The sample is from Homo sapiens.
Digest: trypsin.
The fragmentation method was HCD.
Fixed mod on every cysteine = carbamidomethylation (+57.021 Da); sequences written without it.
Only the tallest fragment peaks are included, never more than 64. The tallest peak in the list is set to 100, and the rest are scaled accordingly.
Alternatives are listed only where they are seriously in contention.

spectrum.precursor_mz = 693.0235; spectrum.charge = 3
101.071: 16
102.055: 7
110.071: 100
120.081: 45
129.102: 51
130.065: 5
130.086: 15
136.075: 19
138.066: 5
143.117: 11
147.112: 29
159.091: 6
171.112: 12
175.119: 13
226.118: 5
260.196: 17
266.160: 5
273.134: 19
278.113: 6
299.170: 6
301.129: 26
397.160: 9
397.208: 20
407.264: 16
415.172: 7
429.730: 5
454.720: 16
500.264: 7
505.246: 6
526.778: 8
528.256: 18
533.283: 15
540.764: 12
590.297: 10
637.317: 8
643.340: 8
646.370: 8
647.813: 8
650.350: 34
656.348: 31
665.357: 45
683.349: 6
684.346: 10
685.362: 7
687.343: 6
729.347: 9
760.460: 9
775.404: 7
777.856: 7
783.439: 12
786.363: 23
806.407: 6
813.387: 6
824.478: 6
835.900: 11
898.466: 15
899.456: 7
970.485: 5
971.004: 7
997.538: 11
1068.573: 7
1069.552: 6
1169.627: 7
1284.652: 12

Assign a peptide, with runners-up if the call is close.
HYNIHKDTAVDYNVFLK, almost certain

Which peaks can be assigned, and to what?
H immonium 110.071
y1-H2O+ 129.102
F immonium 120.081
y1+ 147.112
b2+ 301.129
b13++ 786.363
b6++ 397.208
a2+ 273.134
Y immonium 136.075
b4+ 528.256
y2+ 260.196
b7++ 454.720
y3+ 407.264
y1-NH3+ 130.086
y7+ 898.466
int. AV 171.112
y11+ 1284.652
b9++ 540.764
y6+ 783.439
int. AV-CO 143.117
y8+ 997.538
b14++ 835.900
b10++ 590.297
b12++ 729.347
b3-H2O+ 397.160
b11++ 647.813
y10+ 1169.627
b13-NH3++ 777.856
y13++ 775.404
y9+ 1068.573
a4+ 500.264
b3+ 415.172
prec-NH3+++ 687.343
b8++ 505.246
int. YN 278.113
int. HK 266.160

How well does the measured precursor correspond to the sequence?
From the calculated m/z, 693.0216, an error of +2.8 ppm follows.